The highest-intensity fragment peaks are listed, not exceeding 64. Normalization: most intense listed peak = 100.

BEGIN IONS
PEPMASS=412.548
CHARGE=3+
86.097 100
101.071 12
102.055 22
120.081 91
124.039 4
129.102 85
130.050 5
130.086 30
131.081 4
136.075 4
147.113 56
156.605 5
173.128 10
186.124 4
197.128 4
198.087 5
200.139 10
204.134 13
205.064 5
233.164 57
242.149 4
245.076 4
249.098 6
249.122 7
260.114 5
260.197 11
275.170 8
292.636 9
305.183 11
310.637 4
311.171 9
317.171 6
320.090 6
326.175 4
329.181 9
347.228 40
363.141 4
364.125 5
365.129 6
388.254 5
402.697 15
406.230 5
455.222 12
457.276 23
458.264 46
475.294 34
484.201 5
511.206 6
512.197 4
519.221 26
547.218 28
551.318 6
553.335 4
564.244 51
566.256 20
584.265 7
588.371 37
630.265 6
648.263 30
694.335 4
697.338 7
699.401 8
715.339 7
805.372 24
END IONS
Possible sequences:
- AKGM(ox)DELQSLK | secure, 99%
Modified residues: oxidation on M4; Monoisotopic mass: 1234.6227 Da; Cleavages seen: 6 of 10; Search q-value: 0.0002; Neutral mass: 1234.622 Da; Residues whose order the peaks leave open: A1-K2, G3-D5, L7-Q8
Explained peaks: 86.097 imm(L/I), 101.071 imm(Q), 102.055 imm(E), 120.081 b3-H2O++, 129.102 y1-H2O, 130.086 y1-NH3, 147.113 y1, 186.124 int. KG, 200.139 b2, 205.064 int. GM(ox), 242.149 int. LQ, 245.076 int. DE, 260.114 b5++, 260.197 y2, 311.171 int. LQS-H2O, 320.090 int. GM(ox)D, 329.181 int. LQS, 347.228 y3, 455.222 b5-CH4SO, 457.276 y4-H2O, 458.264 y4-NH3, 519.221 b5, 584.265 b6-CH4SO, 588.371 y5, 648.263 b6, 699.401 y6-H2O

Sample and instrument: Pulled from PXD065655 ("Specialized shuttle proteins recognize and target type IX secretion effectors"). The sample originates from Flavobacterium johnsoniae. Digest: trypsin. Data acquired on Q Exactive Plus. Charge deconvolution was applied to those fragments whose charge was readable.